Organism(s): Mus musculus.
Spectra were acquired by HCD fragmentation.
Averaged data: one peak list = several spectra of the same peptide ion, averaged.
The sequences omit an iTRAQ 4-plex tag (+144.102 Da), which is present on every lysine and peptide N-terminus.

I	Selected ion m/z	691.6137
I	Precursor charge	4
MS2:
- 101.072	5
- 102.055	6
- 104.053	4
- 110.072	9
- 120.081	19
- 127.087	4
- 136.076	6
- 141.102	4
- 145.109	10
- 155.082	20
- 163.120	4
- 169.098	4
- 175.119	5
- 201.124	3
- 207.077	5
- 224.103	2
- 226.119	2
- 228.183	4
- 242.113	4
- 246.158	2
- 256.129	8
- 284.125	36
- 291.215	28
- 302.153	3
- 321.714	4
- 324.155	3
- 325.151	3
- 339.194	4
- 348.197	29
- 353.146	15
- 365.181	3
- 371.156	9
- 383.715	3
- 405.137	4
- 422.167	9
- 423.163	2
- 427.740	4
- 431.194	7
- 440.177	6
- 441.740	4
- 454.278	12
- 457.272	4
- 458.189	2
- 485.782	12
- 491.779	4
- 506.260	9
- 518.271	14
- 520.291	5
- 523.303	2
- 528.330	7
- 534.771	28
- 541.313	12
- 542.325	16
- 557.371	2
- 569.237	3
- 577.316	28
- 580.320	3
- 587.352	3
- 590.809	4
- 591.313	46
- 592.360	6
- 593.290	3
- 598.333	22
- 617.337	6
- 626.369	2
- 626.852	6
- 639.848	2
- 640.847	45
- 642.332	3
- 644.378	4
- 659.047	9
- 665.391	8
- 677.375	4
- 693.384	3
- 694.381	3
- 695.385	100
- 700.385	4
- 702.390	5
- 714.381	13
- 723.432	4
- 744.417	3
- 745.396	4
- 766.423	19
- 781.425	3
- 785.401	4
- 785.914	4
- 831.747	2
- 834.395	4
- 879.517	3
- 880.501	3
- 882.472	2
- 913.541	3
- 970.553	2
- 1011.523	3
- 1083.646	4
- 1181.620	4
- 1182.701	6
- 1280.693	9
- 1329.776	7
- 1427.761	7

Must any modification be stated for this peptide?
The answer is yes: phosphorylation on S3.

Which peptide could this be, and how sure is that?
KAS[Phospho]NLEGLVFPGESSLAPGSYK - 0.99

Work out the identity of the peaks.
102.06 -> imm(E), 120.08 -> imm(F), 127.09 -> internal PG-28, 136.08 -> imm(Y), 141.10 -> internal AP-28, 145.11 -> whole tag, 155.08 -> internal PG, 169.10 -> internal AP, 201.12 -> internal SL, 224.10 -> internal PGS-18, 226.12 -> internal APG, 242.11 -> internal PGS, 284.13 -> internal PGE, 291.22 -> y1, 302.15 -> internal FPG, 339.19 -> y5-18^2, 348.20 -> y5^2, 371.16 -> internal PGES, 383.72 -> y6^2, 431.19 -> internal FPGE, 441.74 -> b5^2, 454.28 -> y2, 457.27 -> b6-98^2, 458.19 -> internal PGESS, 485.78 -> b7-98^2, 506.26 -> b6^2, 523.30 -> y3-18, 534.77 -> b7^2, 541.31 -> y3, 542.33 -> b8-98^2, 557.37 -> b3-98, 580.32 -> y4-18, 591.31 -> b8^2, 598.33 -> y4, 640.85 -> b9^2, 665.39 -> b10-98^2, 677.38 -> y5-18, 695.39 -> y5, 714.38 -> b10^2, 766.42 -> y6, 882.47 -> b5, 913.54 -> b6-98, 970.55 -> b7-98, 1083.65 -> b8-98, 1181.62 -> b8, 1182.70 -> b9-98, 1280.69 -> b9, 1329.78 -> b10-98, 1427.76 -> b10

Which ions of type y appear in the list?
y1, y2, y3, y4, y5 and y6.